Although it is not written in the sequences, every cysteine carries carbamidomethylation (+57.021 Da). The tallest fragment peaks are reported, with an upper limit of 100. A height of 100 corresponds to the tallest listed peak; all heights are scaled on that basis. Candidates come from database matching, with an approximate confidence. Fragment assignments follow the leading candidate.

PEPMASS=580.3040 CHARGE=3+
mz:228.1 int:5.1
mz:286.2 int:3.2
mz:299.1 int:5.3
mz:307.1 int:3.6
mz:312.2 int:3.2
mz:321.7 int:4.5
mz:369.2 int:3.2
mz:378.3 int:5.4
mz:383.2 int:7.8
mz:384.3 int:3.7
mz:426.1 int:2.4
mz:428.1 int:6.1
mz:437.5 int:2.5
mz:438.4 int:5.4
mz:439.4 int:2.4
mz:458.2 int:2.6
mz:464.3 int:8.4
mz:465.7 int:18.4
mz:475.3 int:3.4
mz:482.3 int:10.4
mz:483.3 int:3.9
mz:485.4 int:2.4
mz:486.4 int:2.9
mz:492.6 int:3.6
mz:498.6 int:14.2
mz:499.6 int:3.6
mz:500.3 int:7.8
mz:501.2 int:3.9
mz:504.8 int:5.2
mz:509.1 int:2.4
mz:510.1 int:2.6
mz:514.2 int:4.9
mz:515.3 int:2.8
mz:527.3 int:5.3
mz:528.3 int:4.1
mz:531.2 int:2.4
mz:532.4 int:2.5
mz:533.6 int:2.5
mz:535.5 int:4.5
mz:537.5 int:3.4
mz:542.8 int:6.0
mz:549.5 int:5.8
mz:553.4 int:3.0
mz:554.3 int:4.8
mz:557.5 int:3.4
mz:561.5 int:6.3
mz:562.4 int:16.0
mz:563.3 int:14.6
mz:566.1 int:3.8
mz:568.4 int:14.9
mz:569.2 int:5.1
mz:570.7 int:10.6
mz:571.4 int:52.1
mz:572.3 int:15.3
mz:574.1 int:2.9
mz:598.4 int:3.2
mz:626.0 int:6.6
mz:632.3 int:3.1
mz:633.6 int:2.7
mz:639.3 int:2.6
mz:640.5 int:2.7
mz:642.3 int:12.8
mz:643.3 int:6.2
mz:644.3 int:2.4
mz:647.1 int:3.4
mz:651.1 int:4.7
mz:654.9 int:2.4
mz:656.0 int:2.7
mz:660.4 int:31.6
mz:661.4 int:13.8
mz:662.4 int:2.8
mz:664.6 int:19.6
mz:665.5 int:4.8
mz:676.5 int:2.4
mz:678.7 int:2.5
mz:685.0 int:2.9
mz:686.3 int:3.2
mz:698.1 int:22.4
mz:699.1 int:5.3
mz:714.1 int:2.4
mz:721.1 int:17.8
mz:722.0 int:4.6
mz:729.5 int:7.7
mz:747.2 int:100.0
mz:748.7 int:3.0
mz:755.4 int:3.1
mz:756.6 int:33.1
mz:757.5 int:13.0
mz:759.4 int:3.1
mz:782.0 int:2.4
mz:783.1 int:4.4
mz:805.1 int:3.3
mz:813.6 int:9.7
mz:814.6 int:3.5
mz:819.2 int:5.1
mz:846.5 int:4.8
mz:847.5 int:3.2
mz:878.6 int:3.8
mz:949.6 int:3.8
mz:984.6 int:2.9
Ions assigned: 312.2 is y2 +HR | 383.2 is y3 +A | 514.2 is y4 +M | 642.3 is y6 +AG | 755.4 is y7 +L | 664.6 is y11++ | 721.1 is y12++ +L | 756.6 is y13++ +A | 813.6 is y14++ +N | 228.1 is b2 +LN | 299.1 is b3 +A | 598.4 is b5 +LW | 984.6 is b8 +KEE | 562.4 is y10-H2O++ | 571.4 is y5 or y10++ | 643.3 is y6 iso1
Proposed peptide: LNALWKEELAGMAHR
Confidence: very high
PTMs: none
Elemental formula: C77H123N23O21S
Calculated monoisotopic mass: 1737.8985 Da
Mass error: -4.8 ppm
Backbone bonds with an ion: 10 of 14
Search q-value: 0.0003
Taxon: Chlamydomonas reinhardtii
Observed mass: 1737.890 Da

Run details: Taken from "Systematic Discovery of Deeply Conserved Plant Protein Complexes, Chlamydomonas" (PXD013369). Source organism: Chlamydomonas reinhardtii. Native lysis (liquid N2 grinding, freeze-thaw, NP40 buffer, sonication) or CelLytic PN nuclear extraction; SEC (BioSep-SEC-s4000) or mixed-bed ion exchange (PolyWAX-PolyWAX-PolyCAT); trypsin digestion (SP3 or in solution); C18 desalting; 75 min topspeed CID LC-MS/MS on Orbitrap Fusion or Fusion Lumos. The sample: run type: fraction series; strain: UTEX 2337 (cell wall-less); material: whole cells; extract: nuclear extract (CelLytic PN kit); method: size exclusion fractionation (BioSep-SEC-s4000), Orbitrap Fusion; fraction: 34. The protease here was trypsin. The fragment scans are low resolution (about ±0.5 m/z).